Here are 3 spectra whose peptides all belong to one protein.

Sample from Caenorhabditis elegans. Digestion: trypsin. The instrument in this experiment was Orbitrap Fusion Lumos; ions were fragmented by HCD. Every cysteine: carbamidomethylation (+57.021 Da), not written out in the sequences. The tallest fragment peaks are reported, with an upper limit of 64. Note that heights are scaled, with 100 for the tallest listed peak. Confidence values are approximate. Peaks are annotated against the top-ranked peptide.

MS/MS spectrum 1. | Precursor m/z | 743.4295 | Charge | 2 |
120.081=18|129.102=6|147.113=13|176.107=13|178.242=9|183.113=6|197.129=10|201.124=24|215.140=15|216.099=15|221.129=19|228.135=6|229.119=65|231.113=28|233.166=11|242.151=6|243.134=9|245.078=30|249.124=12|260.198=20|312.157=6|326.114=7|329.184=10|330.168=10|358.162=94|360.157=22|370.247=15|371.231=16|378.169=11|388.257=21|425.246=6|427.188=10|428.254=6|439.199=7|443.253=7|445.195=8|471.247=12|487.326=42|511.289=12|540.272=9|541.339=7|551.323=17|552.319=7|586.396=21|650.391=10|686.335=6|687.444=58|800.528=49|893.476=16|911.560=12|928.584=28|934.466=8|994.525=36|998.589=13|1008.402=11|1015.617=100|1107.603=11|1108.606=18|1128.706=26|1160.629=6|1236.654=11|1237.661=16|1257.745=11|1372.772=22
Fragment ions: {"y1-H2O": 129.102, "y1": 147.113, "internal-LT-H2O": 197.129, "a2": 201.124, "internal-LT": 215.140, "internal-SQ": 216.099, "internal-VQ": 228.135, "b2": 229.119, "internal-QL": 242.151, "internal-EL": 243.134, "internal-DE": 245.078, "y2": 260.198, "internal-LSQ": 329.184, "a3": 330.168, "b3": 358.162, "y3-H2O": 370.247, "y3-NH3": 371.231, "y3": 388.257, "internal-TVVQ": 428.254, "a4": 443.253, "internal-DELS": 445.195, "b4": 471.247, "y4": 487.326, "b5-H2O": 540.272, "y5": 586.396, "b6": 686.335, "y6": 687.444, "y7": 800.528, "y8-NH3": 911.560, "y8": 928.584, "y9-NH3": 998.589, "y9": 1015.617, "y10": 1128.706, "y11": 1257.745, "y12": 1372.772}
Sequences that fit:
1) IDELSQLTVVQLK 99%
Further peaks fit a co-eluting peptide: FTEITNEVSGFIK (2+, m/z 742.89): b2 249.124, b3 378.169, y5 551.323, y6 650.391, y8 893.476, y9 994.525, y10 1107.603, y11 1236.654

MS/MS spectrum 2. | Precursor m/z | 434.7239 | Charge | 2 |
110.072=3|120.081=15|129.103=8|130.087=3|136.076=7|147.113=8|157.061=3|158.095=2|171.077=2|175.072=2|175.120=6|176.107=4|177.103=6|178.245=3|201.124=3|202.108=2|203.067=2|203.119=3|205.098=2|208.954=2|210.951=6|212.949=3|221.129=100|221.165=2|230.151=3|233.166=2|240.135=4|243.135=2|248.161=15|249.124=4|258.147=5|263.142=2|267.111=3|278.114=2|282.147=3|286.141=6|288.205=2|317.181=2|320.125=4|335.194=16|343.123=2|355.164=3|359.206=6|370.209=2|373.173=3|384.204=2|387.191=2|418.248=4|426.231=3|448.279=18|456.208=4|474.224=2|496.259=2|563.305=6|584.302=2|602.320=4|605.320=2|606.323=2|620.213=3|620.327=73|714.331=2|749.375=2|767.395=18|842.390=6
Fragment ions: {"imm(F)": 120.081, "y1-H2O": 129.103, "y1-NH3": 130.087, "y1": 147.113, "internal-FG-CO": 177.103, "internal-LS": 201.124, "internal-FG": 205.098, "a2": 221.129, "y2-H2O": 230.151, "y2": 248.161, "b2": 249.124, "internal-GDL": 286.141, "y3-H2O": 317.181, "internal-FGD": 320.125, "y3": 335.194, "internal-GDLS": 373.173, "y7(2+)": 384.204, "y4": 448.279, "y5": 563.305, "y6-H2O": 602.320, "y6": 620.327, "y7": 767.395}
Sequences that fit:
1) TFGDLSTK 99%

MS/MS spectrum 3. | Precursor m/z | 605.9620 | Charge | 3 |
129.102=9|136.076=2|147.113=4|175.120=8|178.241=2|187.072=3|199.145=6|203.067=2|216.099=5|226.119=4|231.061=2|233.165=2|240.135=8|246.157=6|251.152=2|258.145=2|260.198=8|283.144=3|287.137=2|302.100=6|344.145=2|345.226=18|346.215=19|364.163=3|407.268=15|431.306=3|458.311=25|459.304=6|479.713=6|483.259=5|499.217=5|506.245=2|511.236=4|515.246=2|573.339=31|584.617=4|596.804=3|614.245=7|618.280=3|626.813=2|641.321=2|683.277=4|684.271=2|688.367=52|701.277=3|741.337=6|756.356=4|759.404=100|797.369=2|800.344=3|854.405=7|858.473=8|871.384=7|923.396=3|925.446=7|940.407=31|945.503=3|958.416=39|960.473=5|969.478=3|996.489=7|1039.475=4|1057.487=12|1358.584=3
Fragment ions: {"y1": 175.120, "internal-AD": 187.072, "internal-DS": 203.067, "internal-PQ": 226.119, "internal-DD": 231.061, "b2-H2O": 240.135, "y2": 246.157, "b2": 258.145, "internal-PQG": 283.144, "internal-QGT": 287.137, "internal-ADD": 302.100, "internal-DDI": 344.145, "y3": 345.226, "y4": 458.311, "b9(2+)": 479.713, "b4": 483.259, "internal-PQGTD": 499.217, "y5": 573.339, "internal-PQGTDD": 614.245, "y6": 688.367, "b7": 756.356, "y7": 759.404, "y8": 858.473, "b8": 871.384, "b9-H2O": 940.407, "y9": 945.503, "b9": 958.416, "b10-H2O": 1039.475, "b10": 1057.487, "b13": 1358.584}
Sequences that fit:
1) KEPQGTDDSVADDIVAR 99%

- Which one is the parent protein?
  Probable serine--tRNA ligase, cytoplasmic (sars-1, Q18678).

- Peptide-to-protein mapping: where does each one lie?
  KEPQGTDDSVADDIVAR (71-87), IDELSQLTVVQLK (93-105), TFGDLSTK (158-165).

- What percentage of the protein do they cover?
  38 of its 487 residues (8%).